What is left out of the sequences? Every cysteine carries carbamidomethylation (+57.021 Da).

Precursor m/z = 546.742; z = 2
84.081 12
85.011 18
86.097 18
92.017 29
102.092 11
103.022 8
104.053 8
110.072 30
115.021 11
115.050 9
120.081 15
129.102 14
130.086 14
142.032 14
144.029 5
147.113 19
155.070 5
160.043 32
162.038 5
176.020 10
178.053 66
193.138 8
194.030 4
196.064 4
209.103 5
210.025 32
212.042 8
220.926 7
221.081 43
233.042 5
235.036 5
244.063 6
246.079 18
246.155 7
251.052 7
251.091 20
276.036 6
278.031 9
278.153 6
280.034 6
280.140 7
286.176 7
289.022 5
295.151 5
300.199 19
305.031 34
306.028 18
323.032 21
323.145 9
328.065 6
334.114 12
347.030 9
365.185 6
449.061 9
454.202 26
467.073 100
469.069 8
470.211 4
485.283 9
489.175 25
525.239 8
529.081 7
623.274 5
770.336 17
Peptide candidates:
* (+43.01)-AAHFEESMK, highly likely, 85%
Modified residues: carbamylation on the N-terminus; Calculated monoisotopic mass: 1091.4706 Da; Bond coverage: 7 of 8; Neutral mass: 1091.469 Da
Annotation:
ion	m/z
y1	147.113
y2	278.153
y3	365.185
y5	623.274
y6	770.336
y7(2+)	454.202
b1	115.050
b3	323.145
b4	470.211
y1-18	129.102
y1-17	130.086
a3	295.151
K-17 immonium	84.081
M immonium	104.053
H immonium	110.072
F immonium	120.081

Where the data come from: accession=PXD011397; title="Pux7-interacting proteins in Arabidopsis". The biological material was derived from Arabidopsis thaliana. Sample conditions: material: seedlings; medium: liquid GM medium; extract: GFP-Trap pull-down eluate. The peptides result from digestion with trypsin. The instrument was Q Exactive, and the fragmentation method was HCD.